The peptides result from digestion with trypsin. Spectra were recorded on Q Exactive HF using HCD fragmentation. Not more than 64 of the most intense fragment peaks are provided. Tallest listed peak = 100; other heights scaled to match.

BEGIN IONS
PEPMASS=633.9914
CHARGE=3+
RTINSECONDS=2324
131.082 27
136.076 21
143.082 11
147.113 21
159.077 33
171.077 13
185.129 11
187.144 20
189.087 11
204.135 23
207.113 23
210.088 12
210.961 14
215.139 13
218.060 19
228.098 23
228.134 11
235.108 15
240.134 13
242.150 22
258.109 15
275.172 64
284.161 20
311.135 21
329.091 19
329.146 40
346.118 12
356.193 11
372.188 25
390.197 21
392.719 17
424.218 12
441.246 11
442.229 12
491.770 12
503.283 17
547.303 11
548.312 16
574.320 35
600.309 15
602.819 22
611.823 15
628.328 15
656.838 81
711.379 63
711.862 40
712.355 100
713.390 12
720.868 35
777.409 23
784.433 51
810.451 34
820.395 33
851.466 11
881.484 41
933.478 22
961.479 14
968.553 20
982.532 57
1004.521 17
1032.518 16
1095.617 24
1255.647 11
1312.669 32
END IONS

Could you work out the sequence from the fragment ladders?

Converting the precursor at m/z 633.9914 (3+) to neutral mass gives 1898.952 Da.

The y ions, taken from the C-terminus, build up from water plus a proton (19.018):
y1 147.113: +128.095 = K
y2 204.135: +57.022 = G
y3 275.172: +71.037 = A
y4 390.197: +115.025 = D
y5 503.283: +113.086 = L/I
y6 574.320: +71.037 = A
y7 711.379: +137.059 = H
y8 810.451: +99.072 = V
y9 881.484: +71.033 = A
y10 982.532: +101.048 = T
y11 1095.617: +113.085 = L/I
y12 1255.647: +160.030 = C(+57.02)
y13 1312.669: +57.022 = G
Last y ion to MH+: 587.29 = a stretch that the mass alone does not identify

Partial sequence: <587.29>GC(cam)LTAVHALDAGK. L is written for L/I.

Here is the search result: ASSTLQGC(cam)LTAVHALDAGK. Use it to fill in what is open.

ASSTLQ weighs 587.291, for the gap of 587.29.
Calculated mass 1898.952 Da; observed 1898.952 Da.

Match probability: 0.99
Fragment ions: 131.082 -> a2 | 147.113 -> y1 | 159.077 -> b2 | 171.077 -> ST-H2O internal | 185.129 -> AL internal | 187.144 -> TL-CO internal | 189.087 -> ST internal | 204.135 -> y2 | 215.139 -> TL internal | 218.060 -> GC(cam) internal | 228.098 -> b3-H2O | 242.150 -> LQ internal | 275.172 -> y3 | 329.146 -> b4-H2O | 346.118 -> QGC(cam) internal | 356.193 -> y7^2+ | 372.188 -> y4-H2O | 390.197 -> y4 | 441.246 -> y9^2+ | 442.229 -> b5-H2O | 491.770 -> y10^2+ | 503.283 -> y5 | 548.312 -> y11^2+ | 574.320 -> y6 | 628.328 -> y12^2+ | 656.838 -> y13^2+ | 711.379 -> y7 | 711.862 -> y14-H2O^2+ | 712.355 -> y14-NH3^2+ | 720.868 -> y14^2+ | 777.409 -> y15^2+ | 810.451 -> y8 | 881.484 -> y9 | 982.532 -> y10 | 1095.617 -> y11 | 1255.647 -> y12 | 1312.669 -> y13